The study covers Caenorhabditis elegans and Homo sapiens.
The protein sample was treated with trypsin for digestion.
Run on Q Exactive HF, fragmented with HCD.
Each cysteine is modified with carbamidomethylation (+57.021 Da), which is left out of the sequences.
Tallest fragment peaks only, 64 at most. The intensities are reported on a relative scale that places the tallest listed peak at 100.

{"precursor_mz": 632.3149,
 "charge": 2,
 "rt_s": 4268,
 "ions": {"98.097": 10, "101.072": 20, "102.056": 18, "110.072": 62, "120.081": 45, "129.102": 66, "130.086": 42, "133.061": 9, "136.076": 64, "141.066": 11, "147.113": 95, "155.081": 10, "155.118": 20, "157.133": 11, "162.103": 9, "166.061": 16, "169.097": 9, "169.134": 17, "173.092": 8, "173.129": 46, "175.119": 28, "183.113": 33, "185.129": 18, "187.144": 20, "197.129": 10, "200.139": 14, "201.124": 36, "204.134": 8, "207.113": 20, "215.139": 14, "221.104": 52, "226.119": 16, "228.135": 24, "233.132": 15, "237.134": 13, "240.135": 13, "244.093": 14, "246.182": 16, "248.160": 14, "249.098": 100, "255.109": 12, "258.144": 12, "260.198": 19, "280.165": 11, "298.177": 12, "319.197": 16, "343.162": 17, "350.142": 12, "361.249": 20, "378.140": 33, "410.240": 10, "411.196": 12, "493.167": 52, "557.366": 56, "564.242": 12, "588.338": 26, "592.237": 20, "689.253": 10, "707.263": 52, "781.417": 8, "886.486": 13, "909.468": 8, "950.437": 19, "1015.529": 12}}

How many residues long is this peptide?
Its length is 11 residues.

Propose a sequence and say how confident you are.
{"[Gln->pyro-Glu]-QHEDVDPVTIK": "high, 99%"}

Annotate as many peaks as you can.
147.113 -> y(1) +K, 260.198 -> y(2) +I, 361.249 -> y(3) +T, 557.366 -> y(5) +PV, 886.486 -> y(8) +DVD, 1015.529 -> y(9) +E, 249.098 -> b(2) +[Gln->pyro-Glu]-QH, 378.140 -> b(3) +E, 493.167 -> b(4) +D, 592.237 -> b(5) +V, 707.263 -> b(6) +D, 129.102 -> y(1)-H2O, 130.086 -> y(1)-NH3, 689.253 -> b(6)-H2O, 221.104 -> a(2), 350.142 -> a(3), 564.242 -> a(5), 169.134 -> internal PV-CO, 173.129 -> internal VT-CO, 183.113 -> internal VT-H2O, 187.144 -> internal TI-CO, 197.129 -> internal PV, 201.124 -> internal VT, 215.139 -> internal TI, 280.165 -> internal PVT-H2O, 298.177 -> internal PVT, 101.072 -> immonium Q, 102.056 -> immonium E, 110.072 -> immonium H

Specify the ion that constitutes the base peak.
At m/z 249.098: b(2), corresponding to the first 2 residues (QH), charge 1+.

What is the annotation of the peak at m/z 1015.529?
Ion y(9) is the peak at m/z 1015.529: the last 9 residues (EDVDPVTIK), charge 1+.